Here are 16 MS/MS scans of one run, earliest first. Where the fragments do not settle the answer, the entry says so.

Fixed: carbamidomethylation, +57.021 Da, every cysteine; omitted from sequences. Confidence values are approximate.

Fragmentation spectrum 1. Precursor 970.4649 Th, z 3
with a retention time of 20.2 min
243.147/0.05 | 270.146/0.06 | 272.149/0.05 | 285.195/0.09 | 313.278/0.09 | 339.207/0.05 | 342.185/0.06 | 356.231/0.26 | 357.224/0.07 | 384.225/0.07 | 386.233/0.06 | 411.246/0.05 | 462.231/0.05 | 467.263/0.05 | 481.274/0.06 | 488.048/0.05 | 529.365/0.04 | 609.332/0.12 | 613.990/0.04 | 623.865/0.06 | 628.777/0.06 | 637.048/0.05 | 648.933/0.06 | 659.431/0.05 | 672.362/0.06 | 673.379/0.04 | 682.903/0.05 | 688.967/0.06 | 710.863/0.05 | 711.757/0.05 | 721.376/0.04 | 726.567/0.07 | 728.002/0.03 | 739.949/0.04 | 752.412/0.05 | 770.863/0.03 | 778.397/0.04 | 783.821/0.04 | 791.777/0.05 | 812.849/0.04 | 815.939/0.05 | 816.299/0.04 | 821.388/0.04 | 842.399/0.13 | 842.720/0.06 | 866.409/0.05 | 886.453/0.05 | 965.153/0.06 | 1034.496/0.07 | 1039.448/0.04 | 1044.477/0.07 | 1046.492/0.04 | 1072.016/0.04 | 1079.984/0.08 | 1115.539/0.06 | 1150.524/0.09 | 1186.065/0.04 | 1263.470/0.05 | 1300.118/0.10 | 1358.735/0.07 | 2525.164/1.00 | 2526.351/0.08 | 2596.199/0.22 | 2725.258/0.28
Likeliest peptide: ALGAAPGAAAAGVDEGAGGEEQAGAGEGRTSPR picked at isotope +1 (toss-up, 55%)
Observed mass: 2908.373 Da (M+1 peak)
Fragment annotation:
mz,ion
356.231,a5
384.225,b5
481.274,b6
609.332,b8
673.379,y6
770.863,y16-H2O++
842.399,y8-NH3
1150.524,y25++
1186.065,y26++
2525.164,y28
2596.199,y29

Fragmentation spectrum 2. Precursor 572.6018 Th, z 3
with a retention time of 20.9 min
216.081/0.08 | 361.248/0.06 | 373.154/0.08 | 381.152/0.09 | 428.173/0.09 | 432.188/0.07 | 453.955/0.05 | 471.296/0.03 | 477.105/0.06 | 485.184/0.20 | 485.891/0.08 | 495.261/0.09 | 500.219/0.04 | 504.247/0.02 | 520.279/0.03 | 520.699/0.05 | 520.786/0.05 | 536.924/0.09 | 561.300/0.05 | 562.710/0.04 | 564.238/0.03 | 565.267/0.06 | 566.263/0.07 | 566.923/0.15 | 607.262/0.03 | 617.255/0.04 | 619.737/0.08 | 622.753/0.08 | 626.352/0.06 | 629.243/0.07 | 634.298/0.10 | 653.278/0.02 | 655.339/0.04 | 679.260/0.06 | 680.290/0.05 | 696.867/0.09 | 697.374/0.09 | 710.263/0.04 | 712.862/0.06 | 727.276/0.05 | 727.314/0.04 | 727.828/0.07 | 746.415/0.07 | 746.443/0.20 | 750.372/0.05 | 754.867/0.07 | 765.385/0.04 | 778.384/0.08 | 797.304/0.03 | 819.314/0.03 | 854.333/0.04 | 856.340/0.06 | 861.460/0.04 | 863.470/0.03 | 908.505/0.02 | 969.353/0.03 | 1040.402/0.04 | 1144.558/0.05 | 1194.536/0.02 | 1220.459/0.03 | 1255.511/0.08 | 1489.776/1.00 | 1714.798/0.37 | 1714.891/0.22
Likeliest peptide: CMDRYQDATNVITK picked at isotope +1 (likely, 70%)
Observed mass: 1714.784 Da (M+1 peak)
Fragment annotation:
mz,ion
361.248,y3
485.184,b7++
495.261,y9++
520.699,b8++
562.710,b9-NH3++
566.263,prec-H2O+++
619.737,b10-NH3++
746.443,y7
854.333,b6
861.460,y8
969.353,b7
1040.402,b8
1714.798,prec

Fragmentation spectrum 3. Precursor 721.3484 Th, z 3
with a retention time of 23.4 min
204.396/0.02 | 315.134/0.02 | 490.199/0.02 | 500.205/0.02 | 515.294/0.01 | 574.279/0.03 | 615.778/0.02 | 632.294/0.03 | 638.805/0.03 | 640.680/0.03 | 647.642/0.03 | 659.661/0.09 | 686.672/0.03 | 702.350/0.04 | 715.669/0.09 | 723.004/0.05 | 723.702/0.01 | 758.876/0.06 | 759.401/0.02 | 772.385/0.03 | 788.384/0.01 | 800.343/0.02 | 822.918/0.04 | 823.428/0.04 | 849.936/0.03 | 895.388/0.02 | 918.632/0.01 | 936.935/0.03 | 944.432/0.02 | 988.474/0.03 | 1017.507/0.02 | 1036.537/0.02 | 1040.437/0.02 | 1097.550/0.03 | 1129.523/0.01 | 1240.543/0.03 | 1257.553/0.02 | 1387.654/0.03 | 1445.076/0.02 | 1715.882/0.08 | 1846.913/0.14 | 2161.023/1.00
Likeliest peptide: NAEMAKLQEEASARAEQER picked at isotope +1 (very likely, 90%)
Backbone bonds with an ion: 7 of 18
Species: Chlamydomonas reinhardtii
Observed mass: 2161.023 Da (M+1 peak)
Fragment annotation:
mz,ion
315.134,b3
632.294,y5
758.876,y13++
822.918,y14++
849.936,y15-NH3++
988.474,y17++
1017.507,y9
1129.523,y10-NH3
1715.882,y15
1846.913,y16
2161.023,prec

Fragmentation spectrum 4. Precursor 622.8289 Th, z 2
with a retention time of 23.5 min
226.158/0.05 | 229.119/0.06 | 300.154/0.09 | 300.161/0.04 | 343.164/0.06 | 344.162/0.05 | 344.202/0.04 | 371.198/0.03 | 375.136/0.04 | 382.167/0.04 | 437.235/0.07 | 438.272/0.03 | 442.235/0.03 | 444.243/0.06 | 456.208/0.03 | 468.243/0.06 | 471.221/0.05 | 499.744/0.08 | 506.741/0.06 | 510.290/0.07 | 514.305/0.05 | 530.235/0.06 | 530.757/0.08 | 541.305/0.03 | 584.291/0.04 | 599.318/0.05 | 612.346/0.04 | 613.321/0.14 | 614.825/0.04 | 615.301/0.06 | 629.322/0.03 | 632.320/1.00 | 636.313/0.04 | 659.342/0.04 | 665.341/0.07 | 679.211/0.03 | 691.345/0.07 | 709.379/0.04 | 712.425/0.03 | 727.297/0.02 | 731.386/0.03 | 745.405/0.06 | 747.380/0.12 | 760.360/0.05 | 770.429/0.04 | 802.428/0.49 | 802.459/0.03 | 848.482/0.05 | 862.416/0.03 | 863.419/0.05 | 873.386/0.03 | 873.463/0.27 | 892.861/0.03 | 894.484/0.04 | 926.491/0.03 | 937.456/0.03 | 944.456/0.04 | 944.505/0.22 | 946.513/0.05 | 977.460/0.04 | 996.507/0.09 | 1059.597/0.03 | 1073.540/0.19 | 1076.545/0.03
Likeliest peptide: AVEAAGLPCTVR picked at isotope +1 (near certain, 99%)
Backbone bonds with an ion: 7 of 11
Species: Chlamydomonas reinhardtii
Observed mass: 1243.643 Da (M+1 peak)
Fragment annotation:
mz,ion
229.119,int VE
300.154,b3
371.198,b4
437.235,y8++
442.235,b5
612.346,b7
613.321,prec-H2O++
615.301,y5-NH3
632.320,y5
709.379,b8
745.405,y6
802.428,y7
873.463,y8
926.491,y9-H2O
944.505,y9
1073.540,y10

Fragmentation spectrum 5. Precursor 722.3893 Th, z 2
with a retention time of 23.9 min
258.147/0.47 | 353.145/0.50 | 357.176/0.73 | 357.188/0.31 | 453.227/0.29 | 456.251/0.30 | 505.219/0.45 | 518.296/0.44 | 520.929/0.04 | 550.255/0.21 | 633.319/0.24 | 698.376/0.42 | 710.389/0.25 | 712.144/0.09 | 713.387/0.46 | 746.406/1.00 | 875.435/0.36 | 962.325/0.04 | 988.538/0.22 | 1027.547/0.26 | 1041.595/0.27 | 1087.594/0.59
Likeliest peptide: LDQVIELN(deam)GGKEK (near certain, 99%)
Backbone bonds with an ion: 6 of 12
Observed mass: 1442.764 Da
Fragment annotation:
mz,ion
258.147,y2-H2O
357.176,b3
456.251,b4
518.296,y5
633.319,y6
698.376,b6
713.387,prec-H2O++
746.406,y7
875.435,y8
988.538,y9
1087.594,y10

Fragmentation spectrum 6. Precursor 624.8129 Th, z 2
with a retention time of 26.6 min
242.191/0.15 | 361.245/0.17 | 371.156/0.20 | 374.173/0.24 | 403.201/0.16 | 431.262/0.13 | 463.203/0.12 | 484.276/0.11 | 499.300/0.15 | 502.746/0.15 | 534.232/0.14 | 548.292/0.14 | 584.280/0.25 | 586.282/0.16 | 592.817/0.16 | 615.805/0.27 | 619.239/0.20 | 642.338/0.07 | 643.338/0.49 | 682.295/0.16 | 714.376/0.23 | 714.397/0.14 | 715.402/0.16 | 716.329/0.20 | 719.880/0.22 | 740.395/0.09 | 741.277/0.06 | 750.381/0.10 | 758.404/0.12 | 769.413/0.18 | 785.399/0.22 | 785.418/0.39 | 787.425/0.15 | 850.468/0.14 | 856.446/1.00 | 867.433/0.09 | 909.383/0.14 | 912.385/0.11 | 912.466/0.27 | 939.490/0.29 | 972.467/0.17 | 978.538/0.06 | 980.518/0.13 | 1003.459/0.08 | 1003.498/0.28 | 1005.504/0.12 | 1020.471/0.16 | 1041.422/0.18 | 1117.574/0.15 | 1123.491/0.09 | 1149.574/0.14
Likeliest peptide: MLM(ox)AAAEELPR picked at isotope +1 (very likely, 85%); M(ox)LMAAAEELPR picked at isotope +1 (long shot, 15%)
The peaks do not settle the modification site.
Backbone bonds with an ion: 5 of 10
Species: Chlamydomonas reinhardtii
Observed mass: 1247.611 Da (M+1 peak)
Fragment annotation, assuming the first:
mz,ion
403.201,int LM(ox)AA
463.203,b4
534.232,b5
615.805,prec-NH3++
643.338,y5
714.376,y6
785.418,y7
856.446,y8
939.490,y9-CH4SO
1003.498,y9

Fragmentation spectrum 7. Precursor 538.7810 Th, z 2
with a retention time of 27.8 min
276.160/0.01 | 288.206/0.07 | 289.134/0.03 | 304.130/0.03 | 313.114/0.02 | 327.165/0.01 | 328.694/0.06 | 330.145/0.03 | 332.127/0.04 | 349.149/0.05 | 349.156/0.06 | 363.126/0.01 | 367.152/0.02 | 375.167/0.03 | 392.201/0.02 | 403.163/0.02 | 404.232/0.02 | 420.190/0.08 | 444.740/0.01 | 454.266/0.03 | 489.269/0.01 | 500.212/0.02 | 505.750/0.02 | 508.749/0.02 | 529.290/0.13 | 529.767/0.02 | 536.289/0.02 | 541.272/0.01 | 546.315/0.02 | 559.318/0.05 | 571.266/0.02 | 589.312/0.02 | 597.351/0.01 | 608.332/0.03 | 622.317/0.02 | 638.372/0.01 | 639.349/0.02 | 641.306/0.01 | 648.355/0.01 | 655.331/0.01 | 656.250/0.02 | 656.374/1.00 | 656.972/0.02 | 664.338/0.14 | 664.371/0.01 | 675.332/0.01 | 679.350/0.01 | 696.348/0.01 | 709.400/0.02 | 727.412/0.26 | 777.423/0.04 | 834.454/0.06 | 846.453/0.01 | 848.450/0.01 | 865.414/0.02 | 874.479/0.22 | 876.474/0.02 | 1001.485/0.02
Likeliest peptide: SNFAPGVDLR picked at isotope +1 (near certain, 99%)
Backbone bonds with an ion: 5 of 9
Species: Chlamydomonas reinhardtii
Observed mass: 1075.547 Da (M+1 peak)
Fragment annotation:
mz,ion
288.206,y2
328.694,y6++
332.127,b3-NH3
349.149,b3
403.163,b4-NH3
420.190,b4
500.212,b5-NH3
529.767,prec-NH3++
559.318,y5
638.372,y6-H2O
639.349,y6-NH3
655.331,b7-H2O
656.374,y6
709.400,y7-H2O
727.412,y7
874.479,y8

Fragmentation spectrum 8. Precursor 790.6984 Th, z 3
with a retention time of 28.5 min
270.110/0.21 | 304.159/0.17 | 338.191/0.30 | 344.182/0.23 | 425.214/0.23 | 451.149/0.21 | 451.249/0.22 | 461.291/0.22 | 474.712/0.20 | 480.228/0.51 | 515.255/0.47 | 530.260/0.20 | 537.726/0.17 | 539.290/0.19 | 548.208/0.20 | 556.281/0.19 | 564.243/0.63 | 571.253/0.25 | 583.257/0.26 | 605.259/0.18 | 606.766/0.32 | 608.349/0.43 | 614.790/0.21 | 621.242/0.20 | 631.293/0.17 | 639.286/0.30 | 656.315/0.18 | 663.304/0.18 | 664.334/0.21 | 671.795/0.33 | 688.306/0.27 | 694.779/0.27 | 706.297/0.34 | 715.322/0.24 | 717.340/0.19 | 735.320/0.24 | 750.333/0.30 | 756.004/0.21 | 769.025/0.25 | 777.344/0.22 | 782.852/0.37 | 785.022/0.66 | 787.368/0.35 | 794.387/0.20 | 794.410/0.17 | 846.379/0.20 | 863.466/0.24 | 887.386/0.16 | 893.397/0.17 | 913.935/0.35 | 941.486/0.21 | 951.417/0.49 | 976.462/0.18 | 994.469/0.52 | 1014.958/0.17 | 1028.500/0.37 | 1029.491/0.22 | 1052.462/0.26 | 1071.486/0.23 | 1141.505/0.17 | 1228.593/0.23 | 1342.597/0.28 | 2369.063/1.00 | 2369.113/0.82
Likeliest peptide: NLDHGVTGEAM(ox)AESFDAFEKGK picked at isotope +1 (very likely, 90%)
Backbone bonds with an ion: 10 of 21
Species: Chlamydomonas reinhardtii
Observed mass: 2369.073 Da (M+1 peak)
Fragment annotation:
mz,ion
480.228,b4
571.253,b11++
606.766,b12++
608.349,y5
614.790,y11++
656.315,y12-CH4SO++
688.306,y12++
706.297,b14-NH3++
715.322,y13-NH3++
777.344,b8-NH3
794.387,b8
794.410,y7
941.486,y8
976.462,b10-H2O
994.469,b10
1028.500,y9
1071.486,y20++
1141.505,b11
1228.593,y11

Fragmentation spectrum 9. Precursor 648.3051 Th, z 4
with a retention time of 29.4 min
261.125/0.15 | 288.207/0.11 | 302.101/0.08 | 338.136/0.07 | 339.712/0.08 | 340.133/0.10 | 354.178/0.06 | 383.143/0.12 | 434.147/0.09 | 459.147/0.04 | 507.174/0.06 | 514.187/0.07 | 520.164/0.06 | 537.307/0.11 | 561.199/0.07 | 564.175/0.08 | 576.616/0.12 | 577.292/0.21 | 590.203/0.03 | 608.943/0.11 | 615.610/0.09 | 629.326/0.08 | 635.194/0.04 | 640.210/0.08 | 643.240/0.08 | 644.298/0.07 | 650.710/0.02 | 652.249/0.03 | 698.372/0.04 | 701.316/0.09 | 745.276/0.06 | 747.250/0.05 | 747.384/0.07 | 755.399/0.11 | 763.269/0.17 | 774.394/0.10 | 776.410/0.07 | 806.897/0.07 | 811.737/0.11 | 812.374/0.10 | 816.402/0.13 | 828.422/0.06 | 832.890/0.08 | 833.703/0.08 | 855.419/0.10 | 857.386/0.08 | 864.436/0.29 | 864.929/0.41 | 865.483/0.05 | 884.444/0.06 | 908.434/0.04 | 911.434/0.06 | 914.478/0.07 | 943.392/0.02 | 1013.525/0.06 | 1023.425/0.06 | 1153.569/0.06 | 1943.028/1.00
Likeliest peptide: MADDMAQVPYVTNPATHSMREPK picked at isotope +1 (likely, 65%); MADDMAQVPYVTN(deam)PATHSMREPK (long shot, 25%)
A deamidated peptide is hard to tell from a heavier isotope of the unmodified one.
Species: Chlamydomonas reinhardtii
Observed mass: 2589.191 Da (M+1 peak)
Fragment annotation, assuming the first:
mz,ion
564.175,b5
576.616,y15+++
577.292,y10++
745.276,b7-H2O
747.384,y6
763.269,b7
806.897,y14-H2O++
855.419,y15-H2O++
864.436,y15++
884.444,y7
1013.525,y18++
1153.569,y10

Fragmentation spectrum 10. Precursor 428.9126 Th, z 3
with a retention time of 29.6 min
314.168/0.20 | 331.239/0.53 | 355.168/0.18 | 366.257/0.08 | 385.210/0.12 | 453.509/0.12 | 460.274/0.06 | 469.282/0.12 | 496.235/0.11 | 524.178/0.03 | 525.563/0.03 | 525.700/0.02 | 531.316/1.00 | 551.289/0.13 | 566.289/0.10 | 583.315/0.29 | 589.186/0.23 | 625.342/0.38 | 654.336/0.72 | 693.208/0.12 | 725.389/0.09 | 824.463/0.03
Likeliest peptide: KPLEDAVAELAK picked at isotope +1 (very likely, 85%)
Backbone bonds with an ion: 5 of 11
Species: Chlamydomonas reinhardtii
Observed mass: 1283.716 Da (M+1 peak)
Fragment annotation:
mz,ion
331.239,y3
385.210,int AELA
460.274,y4
531.316,y5
566.289,b5-NH3
583.315,b5
654.336,b6
824.463,b8

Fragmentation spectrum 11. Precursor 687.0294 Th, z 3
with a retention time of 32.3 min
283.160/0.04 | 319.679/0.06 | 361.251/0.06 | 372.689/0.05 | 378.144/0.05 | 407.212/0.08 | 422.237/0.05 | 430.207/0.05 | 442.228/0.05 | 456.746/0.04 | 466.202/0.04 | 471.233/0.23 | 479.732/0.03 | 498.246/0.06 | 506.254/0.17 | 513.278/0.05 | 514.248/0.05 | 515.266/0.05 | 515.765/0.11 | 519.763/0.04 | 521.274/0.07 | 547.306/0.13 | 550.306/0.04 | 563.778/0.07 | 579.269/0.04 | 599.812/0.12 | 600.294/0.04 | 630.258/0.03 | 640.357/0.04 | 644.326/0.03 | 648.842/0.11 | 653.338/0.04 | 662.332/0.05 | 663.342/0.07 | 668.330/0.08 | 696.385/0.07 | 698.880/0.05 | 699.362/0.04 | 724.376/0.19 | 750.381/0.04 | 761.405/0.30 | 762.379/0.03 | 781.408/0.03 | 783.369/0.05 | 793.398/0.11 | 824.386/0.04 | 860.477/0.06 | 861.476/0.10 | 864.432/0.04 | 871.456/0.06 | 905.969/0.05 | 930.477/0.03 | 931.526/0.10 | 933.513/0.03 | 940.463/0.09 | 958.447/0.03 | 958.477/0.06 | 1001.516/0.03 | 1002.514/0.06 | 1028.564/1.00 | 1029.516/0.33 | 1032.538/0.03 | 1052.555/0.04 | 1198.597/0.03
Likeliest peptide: VGERAPNFSAPAVVDGEITK picked at isotope +2 (near certain, 99%)
Backbone bonds with an ion: 12 of 19
Species: Chlamydomonas reinhardtii
Observed mass: 2058.066 Da (M+2 peak)
Fragment annotation:
mz,ion
361.251,y3
372.689,y7-NH3++
430.207,int APNF
471.233,b9-NH3++
479.732,b9++
506.254,b10-H2O++
513.278,b5
515.266,b10++
515.765,b10++ 13C
547.306,y5
550.306,y11++
563.778,b11++
644.326,y6-H2O
648.842,b13++
653.338,y19+++
662.332,y6
696.385,a7
724.376,b7
761.405,y7
860.477,y8
861.476,y8 13C
871.456,b8
930.477,a9
931.526,y9
940.463,b9-H2O
958.477,b9
1001.516,a10
1002.514,a10 13C
1028.564,y10
1029.516,b10

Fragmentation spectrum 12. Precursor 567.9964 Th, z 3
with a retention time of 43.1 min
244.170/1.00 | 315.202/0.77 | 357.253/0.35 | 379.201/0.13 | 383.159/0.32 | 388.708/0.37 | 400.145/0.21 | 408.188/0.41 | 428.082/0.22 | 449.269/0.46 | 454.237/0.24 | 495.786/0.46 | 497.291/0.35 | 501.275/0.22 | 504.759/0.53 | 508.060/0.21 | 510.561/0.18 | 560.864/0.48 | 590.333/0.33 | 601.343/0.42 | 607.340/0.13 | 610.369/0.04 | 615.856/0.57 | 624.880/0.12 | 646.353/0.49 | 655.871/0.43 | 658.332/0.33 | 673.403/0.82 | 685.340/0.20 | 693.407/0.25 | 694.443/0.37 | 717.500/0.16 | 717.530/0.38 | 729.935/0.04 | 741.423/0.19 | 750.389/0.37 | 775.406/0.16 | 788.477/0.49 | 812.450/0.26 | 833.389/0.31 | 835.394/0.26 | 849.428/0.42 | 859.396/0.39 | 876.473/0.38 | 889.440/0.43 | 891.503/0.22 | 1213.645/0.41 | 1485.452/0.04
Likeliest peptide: DIQPQAPVHFLVIPK (likely, 65%)
Observed mass: 1700.967 Da
Fragment annotation:
mz,ion
244.170,y2
357.253,y3
454.237,b4
560.864,y10++
624.880,y11++
673.403,y12++
750.389,b7

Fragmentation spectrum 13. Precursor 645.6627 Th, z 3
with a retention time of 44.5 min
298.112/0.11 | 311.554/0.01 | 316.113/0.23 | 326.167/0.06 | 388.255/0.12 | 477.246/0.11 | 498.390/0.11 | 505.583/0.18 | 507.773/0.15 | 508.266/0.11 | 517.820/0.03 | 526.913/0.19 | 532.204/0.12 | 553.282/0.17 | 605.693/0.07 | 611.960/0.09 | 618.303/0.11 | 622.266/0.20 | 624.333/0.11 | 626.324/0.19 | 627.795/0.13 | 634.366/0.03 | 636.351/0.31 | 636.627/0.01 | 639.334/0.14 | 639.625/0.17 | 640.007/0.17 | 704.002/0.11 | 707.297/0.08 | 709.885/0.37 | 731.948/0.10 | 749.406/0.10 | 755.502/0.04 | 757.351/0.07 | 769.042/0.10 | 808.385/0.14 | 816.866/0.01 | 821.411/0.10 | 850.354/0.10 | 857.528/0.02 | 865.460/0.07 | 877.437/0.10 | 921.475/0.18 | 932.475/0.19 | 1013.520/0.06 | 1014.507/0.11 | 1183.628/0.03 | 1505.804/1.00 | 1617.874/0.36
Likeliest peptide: ADELSFADVEKNINALGK picked at isotope +1 (likely, 80%)
Observed mass: 1933.966 Da (M+1 peak)
Fragment annotation:
mz,ion
316.113,b3
388.255,y4
636.351,y12++
639.334,prec-H2O+++
709.885,y13++
857.528,y8
865.460,y16-H2O++
1183.628,y11-NH3
1505.804,y14

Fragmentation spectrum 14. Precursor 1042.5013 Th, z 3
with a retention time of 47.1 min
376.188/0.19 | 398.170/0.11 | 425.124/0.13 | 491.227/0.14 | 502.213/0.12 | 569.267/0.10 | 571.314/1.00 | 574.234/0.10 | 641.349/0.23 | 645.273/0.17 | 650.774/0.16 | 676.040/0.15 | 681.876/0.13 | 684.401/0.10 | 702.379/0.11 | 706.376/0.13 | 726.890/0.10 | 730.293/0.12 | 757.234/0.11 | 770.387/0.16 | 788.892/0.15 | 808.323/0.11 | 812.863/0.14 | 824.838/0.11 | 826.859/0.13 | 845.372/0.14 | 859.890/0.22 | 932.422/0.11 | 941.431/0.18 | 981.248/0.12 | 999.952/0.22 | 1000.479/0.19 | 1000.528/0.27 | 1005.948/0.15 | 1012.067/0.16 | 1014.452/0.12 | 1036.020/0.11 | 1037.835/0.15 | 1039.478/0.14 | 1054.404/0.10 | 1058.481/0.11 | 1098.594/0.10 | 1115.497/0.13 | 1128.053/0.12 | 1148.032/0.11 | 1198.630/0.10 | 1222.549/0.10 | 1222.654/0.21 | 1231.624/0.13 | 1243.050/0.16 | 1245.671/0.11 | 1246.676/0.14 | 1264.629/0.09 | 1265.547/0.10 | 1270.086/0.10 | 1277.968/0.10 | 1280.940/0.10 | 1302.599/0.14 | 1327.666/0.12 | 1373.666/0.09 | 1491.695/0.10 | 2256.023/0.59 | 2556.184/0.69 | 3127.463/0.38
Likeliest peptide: EVDEQMLNVQNKN(deam)SSYFVEWIPNNVK (toss-up, 40%); EVDEQMLNVQN(deam)KNSSYFVEWIPNNVK (long shot, 35%); EVDEQMLNVQ(deam)NKNSSYFVEWIPNNVK (long shot, 10%)
The peaks do not settle the modification site.
Species: Chlamydomonas reinhardtii
Observed mass: 3124.482 Da
Fragment annotation, assuming the first:
mz,ion
376.188,int FVE
398.170,int SYF
571.314,y5
684.401,y6
845.372,b7
932.422,b16-NH3++
1005.948,b17-NH3++
1014.452,b17++
1058.481,b9
1098.594,y9
1245.671,y10
1246.676,y10 13C
2256.023,b19

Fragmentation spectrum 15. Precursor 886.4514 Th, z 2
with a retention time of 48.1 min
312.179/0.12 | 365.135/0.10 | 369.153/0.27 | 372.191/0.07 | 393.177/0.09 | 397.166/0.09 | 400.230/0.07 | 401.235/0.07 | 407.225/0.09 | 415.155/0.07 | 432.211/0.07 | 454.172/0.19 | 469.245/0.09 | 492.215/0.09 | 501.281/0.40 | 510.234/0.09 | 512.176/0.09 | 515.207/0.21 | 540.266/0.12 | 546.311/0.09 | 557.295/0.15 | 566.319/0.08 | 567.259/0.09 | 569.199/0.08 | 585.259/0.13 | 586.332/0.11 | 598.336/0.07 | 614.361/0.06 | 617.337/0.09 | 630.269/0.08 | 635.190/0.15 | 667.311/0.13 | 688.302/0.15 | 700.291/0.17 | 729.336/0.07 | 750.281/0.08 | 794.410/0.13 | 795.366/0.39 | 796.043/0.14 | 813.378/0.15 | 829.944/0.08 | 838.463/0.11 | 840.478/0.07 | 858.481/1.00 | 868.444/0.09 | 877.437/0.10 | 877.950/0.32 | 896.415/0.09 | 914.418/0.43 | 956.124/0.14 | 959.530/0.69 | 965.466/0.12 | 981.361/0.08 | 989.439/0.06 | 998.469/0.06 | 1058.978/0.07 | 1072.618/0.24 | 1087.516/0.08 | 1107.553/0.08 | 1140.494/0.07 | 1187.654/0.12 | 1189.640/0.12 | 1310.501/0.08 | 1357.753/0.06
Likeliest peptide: GGAN(deam)GGGLDLTPFLTGPAR (very likely, 85%)
Backbone bonds with an ion: 8 of 18
Observed mass: 1770.888 Da
Fragment annotation:
mz,ion
400.230,y4
415.155,b6
454.172,b7-H2O
501.281,y5
567.259,b8-H2O
585.259,b8
614.361,y6
700.291,b9
795.366,b10-H2O
813.378,b10
840.478,y8-H2O
858.481,y8
877.437,prec-H2O++
877.950,prec-NH3++
896.415,b11-H2O
914.418,b11
959.530,y9
1072.618,y10
1187.654,y11
1357.753,y13

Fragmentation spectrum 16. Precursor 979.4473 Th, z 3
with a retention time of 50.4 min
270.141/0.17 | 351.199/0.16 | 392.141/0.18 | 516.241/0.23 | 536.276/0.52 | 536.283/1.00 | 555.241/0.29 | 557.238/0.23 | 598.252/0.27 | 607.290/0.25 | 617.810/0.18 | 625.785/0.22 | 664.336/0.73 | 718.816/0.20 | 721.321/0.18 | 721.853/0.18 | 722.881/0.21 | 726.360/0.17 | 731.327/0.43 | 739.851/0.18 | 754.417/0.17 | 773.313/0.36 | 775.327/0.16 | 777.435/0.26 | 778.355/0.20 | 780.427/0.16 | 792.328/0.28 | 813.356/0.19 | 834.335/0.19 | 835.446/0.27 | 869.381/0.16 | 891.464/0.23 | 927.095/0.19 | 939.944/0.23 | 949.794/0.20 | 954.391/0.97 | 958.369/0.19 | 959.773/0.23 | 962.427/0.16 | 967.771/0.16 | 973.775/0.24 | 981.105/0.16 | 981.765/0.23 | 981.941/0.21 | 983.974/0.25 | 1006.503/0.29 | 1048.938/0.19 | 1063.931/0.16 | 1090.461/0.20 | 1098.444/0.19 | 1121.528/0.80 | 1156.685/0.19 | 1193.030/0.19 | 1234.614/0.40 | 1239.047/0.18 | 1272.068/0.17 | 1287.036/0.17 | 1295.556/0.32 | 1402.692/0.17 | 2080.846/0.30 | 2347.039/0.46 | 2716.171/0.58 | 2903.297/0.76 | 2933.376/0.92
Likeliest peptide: EGLGSESMYSGP(ox)VFDELDDNLQGQFGK picked at isotope +1 (likely, 75%); EGLGSESM(ox)YSGPVFDELDDNLQGQFGK picked at isotope +1 (long shot, 10%)
The peaks do not settle the modification site.
Species: Chlamydomonas reinhardtii
Observed mass: 2935.320 Da (M+1 peak)
Fragment annotation, assuming the first:
mz,ion
351.199,y3
536.283,y5
555.241,b6-H2O
617.810,y11++
664.336,y6
731.327,y13-NH3++
739.851,y13++
773.313,b8-H2O
777.435,y7
891.464,y8
954.391,b9
1006.503,y9
1098.444,b11
1121.528,y10
1234.614,y11

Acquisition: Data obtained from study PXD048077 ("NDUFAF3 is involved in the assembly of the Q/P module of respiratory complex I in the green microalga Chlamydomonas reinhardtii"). The sample was prepared from Chlamydomonas reinhardtii. The study asks how mitochondrial complex I, including the ferredoxin bridge and carbonic anhydrase domain, is assembled in Chlamydomonas reinhardtii, focusing on the assembly factor NDUFAF3. Mitochondria from a strain with C-terminally 3xFLAG-tagged NDUFAF3 were used for anti-FLAG immunoprecipitations, compared with wild-type mitochondria. Protein G immunoprecipitations with or without TYKY antibodies were also run, and interacting proteins were identified by mass spectrometry. Sample details: material: purified mitochondria; extract: immunoprecipitation eluate. Protease: trypsin. Spectra from Q Exactive.